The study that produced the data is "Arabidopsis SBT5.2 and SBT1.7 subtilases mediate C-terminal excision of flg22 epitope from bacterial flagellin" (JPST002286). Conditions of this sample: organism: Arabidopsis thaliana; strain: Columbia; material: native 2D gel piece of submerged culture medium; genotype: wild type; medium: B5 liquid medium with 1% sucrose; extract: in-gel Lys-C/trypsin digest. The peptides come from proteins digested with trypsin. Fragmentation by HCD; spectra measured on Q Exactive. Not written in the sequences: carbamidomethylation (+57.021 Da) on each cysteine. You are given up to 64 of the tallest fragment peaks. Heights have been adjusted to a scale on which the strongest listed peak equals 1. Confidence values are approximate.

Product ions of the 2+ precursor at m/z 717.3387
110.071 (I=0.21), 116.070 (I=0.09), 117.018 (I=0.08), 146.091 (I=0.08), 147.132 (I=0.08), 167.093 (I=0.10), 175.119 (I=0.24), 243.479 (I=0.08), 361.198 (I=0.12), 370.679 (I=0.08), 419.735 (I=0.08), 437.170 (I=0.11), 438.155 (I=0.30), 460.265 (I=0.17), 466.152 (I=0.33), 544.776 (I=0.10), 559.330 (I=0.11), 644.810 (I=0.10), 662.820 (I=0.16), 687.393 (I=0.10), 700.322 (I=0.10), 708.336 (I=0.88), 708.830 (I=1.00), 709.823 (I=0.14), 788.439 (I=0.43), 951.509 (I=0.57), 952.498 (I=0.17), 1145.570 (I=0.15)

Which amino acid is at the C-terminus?
R = arginine.

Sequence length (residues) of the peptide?
It has 11 residues.

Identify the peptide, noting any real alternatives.
1) QCGHYTQVVWR - 0.99

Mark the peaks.
| m/z | ion |
|---|---|
| 110.071 | imm. H |
| 175.119 | y1 |
| 361.198 | y2 |
| 460.265 | y3 |
| 466.152 | b4-NH3 |
| 544.776 | y8 2+ |
| 559.330 | y4 |
| 687.393 | y5 |
| 708.336 | parent-H2O 2+ |
| 708.830 | parent-NH3 2+ |
| 788.439 | y6 |
| 951.509 | y7 |
| 1145.570 | y9 |

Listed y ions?
y1, y2, y3, y4, y5, y6, y7, y8 and y9.

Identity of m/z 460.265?
Ion y3 is the peak at m/z 460.265: the last 3 residues (VWR), charge 1+.